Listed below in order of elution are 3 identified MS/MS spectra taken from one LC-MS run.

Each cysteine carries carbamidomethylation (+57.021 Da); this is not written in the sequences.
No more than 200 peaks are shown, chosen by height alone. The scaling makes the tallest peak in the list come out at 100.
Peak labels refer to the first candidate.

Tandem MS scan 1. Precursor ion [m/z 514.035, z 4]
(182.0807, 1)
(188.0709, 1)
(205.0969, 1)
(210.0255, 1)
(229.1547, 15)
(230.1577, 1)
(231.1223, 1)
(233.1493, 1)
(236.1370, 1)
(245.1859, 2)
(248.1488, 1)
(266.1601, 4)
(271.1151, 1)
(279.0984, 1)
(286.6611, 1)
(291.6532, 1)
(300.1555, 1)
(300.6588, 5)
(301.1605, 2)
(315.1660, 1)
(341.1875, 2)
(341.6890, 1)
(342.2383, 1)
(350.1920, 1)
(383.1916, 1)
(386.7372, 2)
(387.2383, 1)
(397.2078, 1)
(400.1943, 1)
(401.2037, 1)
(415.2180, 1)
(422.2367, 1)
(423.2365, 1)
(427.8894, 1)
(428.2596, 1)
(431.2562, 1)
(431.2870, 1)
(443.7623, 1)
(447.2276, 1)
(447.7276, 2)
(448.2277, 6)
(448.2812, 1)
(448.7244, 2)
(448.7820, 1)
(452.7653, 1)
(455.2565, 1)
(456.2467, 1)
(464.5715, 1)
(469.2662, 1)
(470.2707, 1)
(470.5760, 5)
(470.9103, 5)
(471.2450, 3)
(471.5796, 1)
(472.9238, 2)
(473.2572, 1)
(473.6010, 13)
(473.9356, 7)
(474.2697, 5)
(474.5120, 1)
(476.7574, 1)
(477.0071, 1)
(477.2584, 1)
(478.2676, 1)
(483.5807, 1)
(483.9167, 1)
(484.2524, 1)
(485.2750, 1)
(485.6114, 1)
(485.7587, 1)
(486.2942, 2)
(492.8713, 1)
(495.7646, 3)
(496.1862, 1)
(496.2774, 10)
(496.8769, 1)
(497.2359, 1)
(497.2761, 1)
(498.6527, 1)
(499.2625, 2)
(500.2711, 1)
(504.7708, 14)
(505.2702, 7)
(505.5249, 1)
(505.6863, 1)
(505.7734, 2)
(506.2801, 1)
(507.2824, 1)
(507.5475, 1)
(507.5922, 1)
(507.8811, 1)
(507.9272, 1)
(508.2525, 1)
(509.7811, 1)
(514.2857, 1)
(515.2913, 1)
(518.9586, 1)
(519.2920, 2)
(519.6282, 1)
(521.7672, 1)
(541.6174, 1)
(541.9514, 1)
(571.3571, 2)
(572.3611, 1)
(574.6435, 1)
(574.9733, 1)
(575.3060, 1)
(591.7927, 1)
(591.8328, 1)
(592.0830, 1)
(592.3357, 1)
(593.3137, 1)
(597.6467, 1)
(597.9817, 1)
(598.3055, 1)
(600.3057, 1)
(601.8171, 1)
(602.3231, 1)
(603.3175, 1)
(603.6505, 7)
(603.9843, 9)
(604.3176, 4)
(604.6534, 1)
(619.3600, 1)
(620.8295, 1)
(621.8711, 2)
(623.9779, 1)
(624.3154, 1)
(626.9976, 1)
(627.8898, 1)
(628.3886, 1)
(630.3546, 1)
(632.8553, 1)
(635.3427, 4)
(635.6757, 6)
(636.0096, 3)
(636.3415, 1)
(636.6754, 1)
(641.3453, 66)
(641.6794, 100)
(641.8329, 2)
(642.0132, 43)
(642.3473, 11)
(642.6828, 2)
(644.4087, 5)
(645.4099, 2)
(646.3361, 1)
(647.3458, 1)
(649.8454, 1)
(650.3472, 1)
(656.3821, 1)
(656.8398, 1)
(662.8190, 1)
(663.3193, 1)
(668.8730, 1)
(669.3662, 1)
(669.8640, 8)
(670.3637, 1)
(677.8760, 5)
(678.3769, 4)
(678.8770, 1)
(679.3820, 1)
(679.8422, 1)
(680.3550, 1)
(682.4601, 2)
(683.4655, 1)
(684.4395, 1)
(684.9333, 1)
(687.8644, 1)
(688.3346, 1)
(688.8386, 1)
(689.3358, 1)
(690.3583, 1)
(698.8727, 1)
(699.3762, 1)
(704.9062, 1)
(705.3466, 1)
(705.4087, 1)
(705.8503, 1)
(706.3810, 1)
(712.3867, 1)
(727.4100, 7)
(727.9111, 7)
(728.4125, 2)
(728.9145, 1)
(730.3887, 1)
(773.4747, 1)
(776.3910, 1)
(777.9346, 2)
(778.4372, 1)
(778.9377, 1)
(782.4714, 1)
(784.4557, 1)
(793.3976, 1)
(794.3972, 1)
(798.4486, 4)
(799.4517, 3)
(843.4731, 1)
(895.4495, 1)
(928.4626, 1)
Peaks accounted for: y2 = 245.1859; y4 = 431.2870; y6 = 644.4087; y7^2+ = 386.7372; y12^2+ = 677.8760; y13^2+ = 727.4100; y13^3+ = 485.2750; y14^2+ = 777.9346; y14^3+ = 518.9586; b3 = 400.1943; b4 = 499.2625; b5 = 600.3057; b5^2+ = 300.6588; b6^2+ = 350.1920; b8^2+ = 485.7587; b10^2+ = 591.7927; b11^3+ = 427.8894; b12^3+ = 470.5760; b14^3+ = 541.6174; b15^3+ = 574.6435; b16^3+ = 603.6505; b17^3+ = 641.3453; y12-18^2+ = 668.8730; y12-17^2+ = 669.3662; b5-18^2+ = 291.6532; b6-18^2+ = 341.1875; prec-17^4+ = 509.7811; VTVD internal = 415.2180; PDVQG internal = 497.2359; b5^2+ isotope = 301.1605; b6-18^2+ isotope = 341.6890; y7^2+ isotope = 387.2383; b12^3+ isotope = 470.9103; b12^3+ 2nd isotope = 471.2450; b12^3+ 3rd isotope = 471.5796; b14^3+ isotope = 541.9514; b15^3+ isotope = 574.9733; b15^3+ 2nd isotope = 575.3060; b16^3+ isotope = 603.9843; b16^3+ 2nd isotope = 604.3176; b16^3+ 3rd isotope = 604.6534; b17^3+ isotope = 641.6794; b17^3+ 2nd isotope = 642.0132; b17^3+ 3rd isotope = 642.3473; y6 isotope = 645.4099; y12^2+ isotope = 678.3769; y12^2+ 2nd isotope = 678.8770; y12^2+ 3rd isotope = 679.3820; y13^2+ isotope = 727.9111; y13^2+ 2nd isotope = 728.4125; y13^2+ 3rd isotope = 728.9145; y14^2+ isotope = 778.4372; y14^2+ 2nd isotope = 778.9377
Top hit: DRQVTVDRPDVQGRVSIL
Confidence: almost certain

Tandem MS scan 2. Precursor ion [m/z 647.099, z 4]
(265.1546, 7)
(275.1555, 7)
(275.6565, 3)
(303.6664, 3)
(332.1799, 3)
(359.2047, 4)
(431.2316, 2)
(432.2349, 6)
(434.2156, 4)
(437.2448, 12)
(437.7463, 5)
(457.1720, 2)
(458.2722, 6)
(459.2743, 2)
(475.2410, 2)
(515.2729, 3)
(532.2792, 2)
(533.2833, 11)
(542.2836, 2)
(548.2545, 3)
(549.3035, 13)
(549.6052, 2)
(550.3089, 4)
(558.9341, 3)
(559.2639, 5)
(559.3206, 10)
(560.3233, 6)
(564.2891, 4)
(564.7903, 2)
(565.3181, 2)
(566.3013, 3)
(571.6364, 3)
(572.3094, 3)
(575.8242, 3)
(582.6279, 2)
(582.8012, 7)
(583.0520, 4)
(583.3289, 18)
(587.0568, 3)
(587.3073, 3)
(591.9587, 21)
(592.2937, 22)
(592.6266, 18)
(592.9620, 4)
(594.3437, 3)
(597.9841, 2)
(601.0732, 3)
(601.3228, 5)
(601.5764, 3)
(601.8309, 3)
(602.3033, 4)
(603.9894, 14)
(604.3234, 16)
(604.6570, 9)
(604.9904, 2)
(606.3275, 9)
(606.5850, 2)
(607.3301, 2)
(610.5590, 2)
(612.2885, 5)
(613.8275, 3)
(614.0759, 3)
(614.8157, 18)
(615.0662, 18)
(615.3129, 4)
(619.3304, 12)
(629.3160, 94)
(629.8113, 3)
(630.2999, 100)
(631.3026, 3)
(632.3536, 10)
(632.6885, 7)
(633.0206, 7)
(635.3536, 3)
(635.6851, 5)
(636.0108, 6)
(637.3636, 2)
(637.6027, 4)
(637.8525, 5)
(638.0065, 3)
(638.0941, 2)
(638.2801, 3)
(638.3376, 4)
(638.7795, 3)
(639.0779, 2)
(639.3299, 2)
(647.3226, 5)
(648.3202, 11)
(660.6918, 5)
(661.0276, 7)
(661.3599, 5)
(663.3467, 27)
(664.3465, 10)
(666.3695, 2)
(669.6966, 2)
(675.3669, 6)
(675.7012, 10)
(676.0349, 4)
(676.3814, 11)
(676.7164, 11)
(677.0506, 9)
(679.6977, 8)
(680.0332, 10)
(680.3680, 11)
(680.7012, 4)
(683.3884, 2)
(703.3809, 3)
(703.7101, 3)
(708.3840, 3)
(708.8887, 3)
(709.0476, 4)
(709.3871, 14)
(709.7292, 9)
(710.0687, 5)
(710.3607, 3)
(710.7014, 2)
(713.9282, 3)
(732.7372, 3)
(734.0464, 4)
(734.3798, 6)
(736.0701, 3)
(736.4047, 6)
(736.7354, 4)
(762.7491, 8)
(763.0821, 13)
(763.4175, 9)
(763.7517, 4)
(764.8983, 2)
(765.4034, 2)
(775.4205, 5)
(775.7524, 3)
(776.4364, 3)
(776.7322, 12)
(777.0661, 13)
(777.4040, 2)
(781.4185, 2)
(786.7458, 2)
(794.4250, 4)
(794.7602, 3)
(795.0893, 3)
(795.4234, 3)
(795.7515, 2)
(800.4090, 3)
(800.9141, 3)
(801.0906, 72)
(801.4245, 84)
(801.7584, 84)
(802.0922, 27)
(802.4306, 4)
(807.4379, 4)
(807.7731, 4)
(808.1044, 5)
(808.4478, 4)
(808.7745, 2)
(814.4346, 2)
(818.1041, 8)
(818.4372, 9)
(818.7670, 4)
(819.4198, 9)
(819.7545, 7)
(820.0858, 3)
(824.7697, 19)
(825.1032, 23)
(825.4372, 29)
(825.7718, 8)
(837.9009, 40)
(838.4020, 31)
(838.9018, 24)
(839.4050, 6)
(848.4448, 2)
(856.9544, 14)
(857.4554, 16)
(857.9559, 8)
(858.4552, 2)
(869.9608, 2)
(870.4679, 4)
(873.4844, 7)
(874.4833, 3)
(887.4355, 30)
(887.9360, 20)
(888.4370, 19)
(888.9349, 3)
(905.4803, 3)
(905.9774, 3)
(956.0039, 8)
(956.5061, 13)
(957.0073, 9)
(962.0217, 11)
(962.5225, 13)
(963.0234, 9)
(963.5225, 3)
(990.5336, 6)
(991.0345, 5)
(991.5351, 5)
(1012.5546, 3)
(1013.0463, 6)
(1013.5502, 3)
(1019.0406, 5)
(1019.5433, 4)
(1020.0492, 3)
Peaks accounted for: y5 = 549.3035; y5^2+ = 275.1555; y6 = 606.3275; y6^2+ = 303.6664; y7 = 663.3467; y7^2+ = 332.1799; y8 = 776.4364; y9 = 873.4844; y9^2+ = 437.2448; y14^2+ = 713.9282; y19^3+ = 676.3814; y21^3+ = 762.7491; y21^4+ = 572.3094; y22^3+ = 801.0906; y22^4+ = 601.0732; y23^3+ = 824.7697; b14^2+ = 800.4090; b15^2+ = 856.9544; b15^3+ = 571.6364; b16^2+ = 905.4803; b16^3+ = 603.9894; b17^2+ = 962.0217; b18^2+ = 990.5336; b18^3+ = 660.6918; b19^2+ = 1019.0406; b19^3+ = 679.6977; b23^3+ = 807.4379; y5-17 = 532.2792; b15-17^2+ = 848.4448; y5^2+ isotope = 275.6565; y9^2+ isotope = 437.7463; y5 isotope = 550.3089; y22^4+ isotope = 601.3228; y22^4+ 2nd isotope = 601.5764; y22^4+ 3rd isotope = 601.8309; b16^3+ isotope = 604.3234; b16^3+ 2nd isotope = 604.6570; b16^3+ 3rd isotope = 604.9904; y6 isotope = 607.3301; b18^3+ isotope = 661.0276; b18^3+ 2nd isotope = 661.3599; y7 isotope = 664.3465; y19^3+ isotope = 676.7164; y19^3+ 2nd isotope = 677.0506; b19^3+ isotope = 680.0332; b19^3+ 2nd isotope = 680.3680; b19^3+ 3rd isotope = 680.7012; y21^3+ isotope = 763.0821; y21^3+ 2nd isotope = 763.4175; y21^3+ 3rd isotope = 763.7517; b14^2+ isotope = 800.9141; y22^3+ isotope = 801.4245; y22^3+ 2nd isotope = 801.7584; y22^3+ 3rd isotope = 802.0922; b23^3+ isotope = 807.7731; b23^3+ 2nd isotope = 808.1044; y23^3+ isotope = 825.1032; y23^3+ 2nd isotope = 825.4372; y23^3+ 3rd isotope = 825.7718; b15^2+ isotope = 857.4554; b15^2+ 2nd isotope = 857.9559; b15^2+ 3rd isotope = 858.4552; y9 isotope = 874.4833; b16^2+ isotope = 905.9774; b17^2+ isotope = 962.5225; b17^2+ 2nd isotope = 963.0234; b17^2+ 3rd isotope = 963.5225; b18^2+ isotope = 991.0345; b18^2+ 2nd isotope = 991.5351; b19^2+ isotope = 1019.5433; b19^2+ 2nd isotope = 1020.0492
Top hit: IADCVTEQNKVNKVLPIGGPSKAF
Confidence: almost certain

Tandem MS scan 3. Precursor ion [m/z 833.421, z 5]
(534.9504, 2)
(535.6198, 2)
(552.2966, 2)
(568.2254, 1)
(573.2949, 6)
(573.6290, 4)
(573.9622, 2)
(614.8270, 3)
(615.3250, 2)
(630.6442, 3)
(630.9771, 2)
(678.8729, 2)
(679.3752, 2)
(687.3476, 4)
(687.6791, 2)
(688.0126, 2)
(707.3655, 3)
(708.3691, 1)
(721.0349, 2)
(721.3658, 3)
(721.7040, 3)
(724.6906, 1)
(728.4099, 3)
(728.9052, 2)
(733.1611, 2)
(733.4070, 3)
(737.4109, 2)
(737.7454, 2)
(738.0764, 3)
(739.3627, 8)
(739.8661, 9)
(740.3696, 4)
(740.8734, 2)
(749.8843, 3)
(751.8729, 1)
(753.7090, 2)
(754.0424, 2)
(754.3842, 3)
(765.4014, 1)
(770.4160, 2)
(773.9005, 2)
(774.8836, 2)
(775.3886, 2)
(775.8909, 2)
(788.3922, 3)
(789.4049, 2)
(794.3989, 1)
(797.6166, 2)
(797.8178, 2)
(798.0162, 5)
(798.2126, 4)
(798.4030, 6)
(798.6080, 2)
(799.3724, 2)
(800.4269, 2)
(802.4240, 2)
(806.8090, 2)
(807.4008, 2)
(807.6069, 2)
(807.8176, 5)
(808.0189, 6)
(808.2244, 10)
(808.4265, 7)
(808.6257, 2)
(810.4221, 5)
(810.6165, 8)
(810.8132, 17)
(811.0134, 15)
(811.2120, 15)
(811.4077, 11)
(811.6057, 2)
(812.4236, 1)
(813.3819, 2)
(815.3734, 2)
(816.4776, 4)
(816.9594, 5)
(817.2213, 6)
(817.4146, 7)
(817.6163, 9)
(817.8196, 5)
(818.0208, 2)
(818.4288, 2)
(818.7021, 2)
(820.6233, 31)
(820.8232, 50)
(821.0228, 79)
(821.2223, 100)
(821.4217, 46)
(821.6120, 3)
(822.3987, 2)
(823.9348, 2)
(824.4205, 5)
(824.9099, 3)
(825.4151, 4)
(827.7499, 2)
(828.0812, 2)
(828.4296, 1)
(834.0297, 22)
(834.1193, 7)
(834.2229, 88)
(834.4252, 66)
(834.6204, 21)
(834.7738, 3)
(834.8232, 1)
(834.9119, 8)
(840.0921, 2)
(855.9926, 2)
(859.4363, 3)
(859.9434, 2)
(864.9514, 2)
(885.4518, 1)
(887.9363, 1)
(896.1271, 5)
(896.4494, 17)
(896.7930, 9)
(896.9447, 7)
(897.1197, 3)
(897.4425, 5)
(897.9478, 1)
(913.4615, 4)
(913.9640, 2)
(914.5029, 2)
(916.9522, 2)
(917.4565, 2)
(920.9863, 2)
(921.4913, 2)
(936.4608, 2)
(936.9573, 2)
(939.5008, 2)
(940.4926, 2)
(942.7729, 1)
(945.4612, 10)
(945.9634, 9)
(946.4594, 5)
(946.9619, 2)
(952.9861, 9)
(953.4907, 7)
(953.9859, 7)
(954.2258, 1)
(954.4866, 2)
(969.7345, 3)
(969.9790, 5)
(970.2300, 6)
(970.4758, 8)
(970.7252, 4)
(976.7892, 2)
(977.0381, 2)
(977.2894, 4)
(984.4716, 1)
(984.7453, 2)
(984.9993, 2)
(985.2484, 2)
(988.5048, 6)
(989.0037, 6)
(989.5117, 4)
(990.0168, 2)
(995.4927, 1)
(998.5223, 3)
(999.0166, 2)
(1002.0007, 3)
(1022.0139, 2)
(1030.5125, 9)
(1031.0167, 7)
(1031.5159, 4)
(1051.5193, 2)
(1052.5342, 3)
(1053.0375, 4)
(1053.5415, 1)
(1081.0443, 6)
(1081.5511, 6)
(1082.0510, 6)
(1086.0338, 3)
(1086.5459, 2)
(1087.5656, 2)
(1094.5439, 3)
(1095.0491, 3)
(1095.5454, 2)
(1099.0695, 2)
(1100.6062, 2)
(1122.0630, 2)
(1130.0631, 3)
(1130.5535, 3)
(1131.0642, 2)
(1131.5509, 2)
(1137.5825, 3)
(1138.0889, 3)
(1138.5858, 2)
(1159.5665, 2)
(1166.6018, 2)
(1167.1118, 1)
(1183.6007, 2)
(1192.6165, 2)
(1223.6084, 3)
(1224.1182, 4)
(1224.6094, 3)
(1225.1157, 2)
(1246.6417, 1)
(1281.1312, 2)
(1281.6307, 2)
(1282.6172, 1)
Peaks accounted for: y12^2+ = 614.8270; y13^2+ = 678.8729; y14^2+ = 728.4099; y15^3+ = 534.9504; y16^2+ = 859.4363; y16^3+ = 573.2949; y17^2+ = 916.9522; y18^2+ = 945.4612; y18^3+ = 630.6442; y19^2+ = 1002.0007; y20^2+ = 1030.5125; y20^3+ = 687.3476; y21^2+ = 1094.5439; y22^2+ = 1130.0631; y22^3+ = 753.7090; y24^3+ = 810.4221; y27^3+ = 896.1271; b12^2+ = 739.3627; b13^2+ = 774.8836; b14^2+ = 824.4205; b16^2+ = 896.4494; b17^2+ = 952.9861; b18^2+ = 988.5048; b19^2+ = 1052.5342; b20^2+ = 1081.0443; b20^3+ = 721.0349; b21^2+ = 1137.5825; b23^2+ = 1223.6084; b24^2+ = 1281.1312; b26^3+ = 936.4608; y8-17 = 828.4296; y18-64^2+ = 913.4615; y20-64^2+ = 998.5223; y20-17^2+ = 1022.0139; y21-17^2+ = 1086.0338; b16-17^2+ = 887.9363; prec-64^5+ = 820.6233; y16^3+ isotope = 573.6290; y16^3+ 2nd isotope = 573.9622; y12^2+ isotope = 615.3250; y18^3+ isotope = 630.9771; y13^2+ isotope = 679.3752; y20^3+ isotope = 687.6791; y20^3+ 2nd isotope = 688.0126; b20^3+ isotope = 721.3658; b20^3+ 2nd isotope = 721.7040; y14^2+ isotope = 728.9052; b12^2+ isotope = 739.8661; b12^2+ 2nd isotope = 740.3696; b12^2+ 3rd isotope = 740.8734; y22^3+ isotope = 754.0424; b13^2+ isotope = 775.3886; b13^2+ 2nd isotope = 775.8909; prec-64^5+ isotope = 820.8232; prec-64^5+ 2nd isotope = 821.0228; prec-64^5+ 3rd isotope = 821.2223; y16^2+ isotope = 859.9434; b16^2+ isotope = 896.9447; b16^2+ 2nd isotope = 897.4425; b16^2+ 3rd isotope = 897.9478; y18-64^2+ isotope = 913.9640; y17^2+ isotope = 917.4565; y18^2+ isotope = 945.9634; y18^2+ 2nd isotope = 946.4594; y18^2+ 3rd isotope = 946.9619; b17^2+ isotope = 953.4907; b17^2+ 2nd isotope = 953.9859; b17^2+ 3rd isotope = 954.4866; b18^2+ isotope = 989.0037; b18^2+ 2nd isotope = 989.5117; b18^2+ 3rd isotope = 990.0168; y20-64^2+ isotope = 999.0166; y20^2+ isotope = 1031.0167; y20^2+ 2nd isotope = 1031.5159; b19^2+ isotope = 1053.0375; b19^2+ 2nd isotope = 1053.5415; b20^2+ isotope = 1081.5511; b20^2+ 2nd isotope = 1082.0510; y21^2+ isotope = 1095.0491; y21^2+ 2nd isotope = 1095.5454; b21^2+ isotope = 1138.0889; b21^2+ 2nd isotope = 1138.5858; b23^2+ isotope = 1224.1182; b23^2+ 2nd isotope = 1224.6094; b23^2+ 3rd isotope = 1225.1157; b24^2+ isotope = 1281.6307
Top hit: DYNNM(ox)LRRGIIDAVSGIAQGLGDDM(ox)VKNTPAGAASRDRL
Confidence: highly likely

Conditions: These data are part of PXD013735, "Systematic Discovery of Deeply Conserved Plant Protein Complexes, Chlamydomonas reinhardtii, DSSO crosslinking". Sampled organism(s): Chlamydomonas reinhardtii. Sample conditions: run type: fraction series; strain: UTEX 90; material: whole-cell native extract; treatment: DSSO crosslinking (0.5 mM, 1 hour); extract: size exclusion chromatography fraction of native extract; fraction: SEC fraction 14. Cleaved with chymotrypsin. Setup: Orbitrap Fusion Lumos, CID.